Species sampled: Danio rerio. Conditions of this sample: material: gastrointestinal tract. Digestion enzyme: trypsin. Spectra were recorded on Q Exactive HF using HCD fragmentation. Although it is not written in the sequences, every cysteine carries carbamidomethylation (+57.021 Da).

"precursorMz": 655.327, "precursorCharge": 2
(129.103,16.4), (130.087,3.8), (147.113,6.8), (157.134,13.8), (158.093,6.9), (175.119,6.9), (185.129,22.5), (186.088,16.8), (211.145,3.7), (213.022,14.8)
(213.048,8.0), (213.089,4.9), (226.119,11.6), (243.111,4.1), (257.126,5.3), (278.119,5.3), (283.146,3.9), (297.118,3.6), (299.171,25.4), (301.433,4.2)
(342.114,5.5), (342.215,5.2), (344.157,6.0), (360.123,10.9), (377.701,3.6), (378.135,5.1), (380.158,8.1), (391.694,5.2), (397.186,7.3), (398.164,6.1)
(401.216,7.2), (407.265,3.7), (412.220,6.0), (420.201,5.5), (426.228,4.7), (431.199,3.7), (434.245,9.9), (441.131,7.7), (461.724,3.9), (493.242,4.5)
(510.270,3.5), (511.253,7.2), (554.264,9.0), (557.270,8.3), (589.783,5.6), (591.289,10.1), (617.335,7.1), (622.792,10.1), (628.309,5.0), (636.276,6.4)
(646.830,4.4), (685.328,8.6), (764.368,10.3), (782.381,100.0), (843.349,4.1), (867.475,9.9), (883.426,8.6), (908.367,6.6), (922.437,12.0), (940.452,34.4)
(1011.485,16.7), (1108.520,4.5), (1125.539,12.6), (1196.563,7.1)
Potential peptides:
- IANAGTPGAGHTDK | 99%
Mods: none
Molecular formula: C54H88N18O20
Cleavages seen: 10 of 13
Protein: Pyridoxal-dependent decarboxylase domain-containing protein 1 (pdxdc1, Q66HY8)
Taxon: Danio rerio
Order taken from the database: G10-D13
Labelled peaks: 147.11 = y1; 557.27 = y5; 628.31 = y6; 685.33 = y7; 782.38 = y8; 391.69 = y8++; 883.43 = y9; 940.45 = y10; 1011.49 = y11; 1125.54 = y12; 1196.56 = y13; 185.13 = b2; 299.17 = b3; 129.10 = y1-H2O; 130.09 = y1-NH3; 764.37 = y8-H2O; 922.44 = y10-H2O; 461.72 = y10-H2O++; 554.26 = y12-H2O++; 589.78 = y13-H2O++; 510.27 = b6-H2O; 511.25 = b6-NH3; 157.13 = a2; 158.09 = int(AN-CO); 186.09 = int(AN); 226.12 = int(PGA); 243.11 = int(NAG); 257.13 = int(ANA); 344.16 = int(NAGT); 420.20 = int(PGAGH)